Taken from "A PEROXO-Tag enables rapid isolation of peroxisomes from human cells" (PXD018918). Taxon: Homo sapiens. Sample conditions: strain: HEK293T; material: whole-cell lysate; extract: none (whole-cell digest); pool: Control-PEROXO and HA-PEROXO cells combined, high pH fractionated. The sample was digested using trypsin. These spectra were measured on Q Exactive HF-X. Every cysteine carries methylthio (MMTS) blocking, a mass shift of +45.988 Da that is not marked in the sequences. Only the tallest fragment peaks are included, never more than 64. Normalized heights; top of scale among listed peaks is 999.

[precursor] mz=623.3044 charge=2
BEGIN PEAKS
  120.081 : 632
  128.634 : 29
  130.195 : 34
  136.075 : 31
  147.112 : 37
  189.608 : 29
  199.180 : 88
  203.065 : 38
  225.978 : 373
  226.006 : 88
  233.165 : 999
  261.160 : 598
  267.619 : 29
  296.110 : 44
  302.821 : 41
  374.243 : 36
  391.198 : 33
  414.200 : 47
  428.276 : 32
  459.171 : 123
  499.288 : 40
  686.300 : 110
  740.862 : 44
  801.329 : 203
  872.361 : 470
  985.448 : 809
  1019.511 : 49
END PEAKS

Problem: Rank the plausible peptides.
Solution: FLLADNLYCK
P(correct): 99%
Alternatives: n/a

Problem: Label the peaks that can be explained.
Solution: 147.112 [y1 +K] | 296.110 [y2 +C] | 459.171 [y3 +Y] | 686.300 [y5 +NL] | 801.329 [y6 +D] | 872.361 [y7 +A] | 985.448 [y8 +L] | 261.160 [b2 +FL] | 374.243 [b3 +L] | 233.165 [a2] | 391.198 [int NLY] | 414.200 [int LADN] | 120.081 [imm. F] | 136.075 [imm. Y]